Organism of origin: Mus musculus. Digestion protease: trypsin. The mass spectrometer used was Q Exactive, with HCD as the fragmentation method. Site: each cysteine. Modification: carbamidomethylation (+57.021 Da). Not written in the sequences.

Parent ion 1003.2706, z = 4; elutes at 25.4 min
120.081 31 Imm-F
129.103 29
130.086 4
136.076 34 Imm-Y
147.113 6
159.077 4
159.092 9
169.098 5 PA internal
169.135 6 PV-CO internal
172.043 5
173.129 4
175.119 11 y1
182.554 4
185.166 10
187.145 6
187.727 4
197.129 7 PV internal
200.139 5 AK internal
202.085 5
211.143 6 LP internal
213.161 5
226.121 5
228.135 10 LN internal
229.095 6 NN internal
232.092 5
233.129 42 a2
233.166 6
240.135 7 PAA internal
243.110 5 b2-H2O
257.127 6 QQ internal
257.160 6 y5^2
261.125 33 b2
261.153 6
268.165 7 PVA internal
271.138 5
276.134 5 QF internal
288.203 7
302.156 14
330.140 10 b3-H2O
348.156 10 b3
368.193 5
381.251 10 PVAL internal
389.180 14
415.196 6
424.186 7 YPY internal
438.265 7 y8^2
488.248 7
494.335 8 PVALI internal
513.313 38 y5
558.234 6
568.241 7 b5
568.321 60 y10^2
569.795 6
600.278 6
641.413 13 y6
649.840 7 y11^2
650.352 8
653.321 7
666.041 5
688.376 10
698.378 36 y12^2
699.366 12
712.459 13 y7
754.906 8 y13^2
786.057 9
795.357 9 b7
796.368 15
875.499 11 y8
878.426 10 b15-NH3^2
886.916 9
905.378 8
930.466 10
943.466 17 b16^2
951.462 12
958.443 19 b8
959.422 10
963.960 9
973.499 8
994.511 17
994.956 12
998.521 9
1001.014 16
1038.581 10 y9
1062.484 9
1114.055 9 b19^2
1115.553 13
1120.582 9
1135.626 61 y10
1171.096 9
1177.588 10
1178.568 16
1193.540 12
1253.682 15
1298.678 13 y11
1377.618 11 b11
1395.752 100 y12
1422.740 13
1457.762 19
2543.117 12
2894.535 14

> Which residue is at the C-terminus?
Arginine, i.e. R.

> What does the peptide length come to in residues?
34 residues in total.

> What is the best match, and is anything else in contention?
YPSYGLNYYQQKPVALINNQFLPYPYYAKPAAVR [firm]

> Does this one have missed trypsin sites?
No.

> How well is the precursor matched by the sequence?
The deviation from the calculated m/z of 1003.2714 is -0.8 ppm.

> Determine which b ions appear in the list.
b2, b3, b5, b7, b8, b11, b16 and b19.

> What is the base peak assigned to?
m/z 1395.752, ion y12, the last 12 residues (PYPYYAKPAAVR), charge 1+.